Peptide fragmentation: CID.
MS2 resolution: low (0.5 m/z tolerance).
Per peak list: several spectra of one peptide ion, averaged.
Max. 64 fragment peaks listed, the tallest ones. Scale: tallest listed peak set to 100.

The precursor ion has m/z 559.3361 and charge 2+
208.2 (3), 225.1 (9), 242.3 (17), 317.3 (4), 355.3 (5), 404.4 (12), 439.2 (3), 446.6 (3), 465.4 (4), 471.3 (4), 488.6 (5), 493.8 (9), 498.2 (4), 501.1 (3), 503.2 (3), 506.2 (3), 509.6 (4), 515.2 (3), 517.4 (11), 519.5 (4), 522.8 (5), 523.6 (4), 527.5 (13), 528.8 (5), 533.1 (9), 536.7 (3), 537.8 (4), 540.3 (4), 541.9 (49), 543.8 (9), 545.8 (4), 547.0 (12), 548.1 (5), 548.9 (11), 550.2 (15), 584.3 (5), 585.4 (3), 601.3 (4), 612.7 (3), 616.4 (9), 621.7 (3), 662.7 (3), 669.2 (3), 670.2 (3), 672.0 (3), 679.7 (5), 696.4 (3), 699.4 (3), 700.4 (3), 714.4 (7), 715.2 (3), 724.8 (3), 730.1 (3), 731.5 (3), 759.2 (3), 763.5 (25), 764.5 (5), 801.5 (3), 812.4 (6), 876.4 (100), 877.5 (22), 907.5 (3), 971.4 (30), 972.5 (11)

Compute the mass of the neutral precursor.
1116.658 Da, the result of (m/z minus 1.00728) times 2.

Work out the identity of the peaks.
y(3) +GIK 317.3, y(4) +S 404.4, y(5) +I 517.4, y(6) +V 616.4, y(7) +M[+15.9949] 763.5, y(8) +L 876.4, b(2) +LQ 242.3, b(3) +L 355.3, b(5) +M[+15.9949]V 601.3, b(6) +I 714.4, b(7) +S 801.5, b(9) +GI 971.4, y(9)-18^2 493.8, b(2)-17 225.1, b(5)-17 584.3, b(6)-18 696.4, precursor-18^2 550.2, b(5)-17 13C 585.4, y(7) 13C 764.5, y(8) 13C 877.5, b(9) 13C 972.5

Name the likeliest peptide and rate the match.
LQLM[+15.9949]VISGIK
Confidence: secure

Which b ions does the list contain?
b2, b3, b5, b6, b7 and b9.

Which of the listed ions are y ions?
y3, y4, y5, y6, y7 and y8.

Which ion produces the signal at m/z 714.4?
m/z 714.4: b(6), the first 6 residues (LQLMVI), charge 1+.

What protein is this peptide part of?
Uncharacterized methyltransferase C1347.09 (SPBC1347.09, O94628), residues 274 to 283.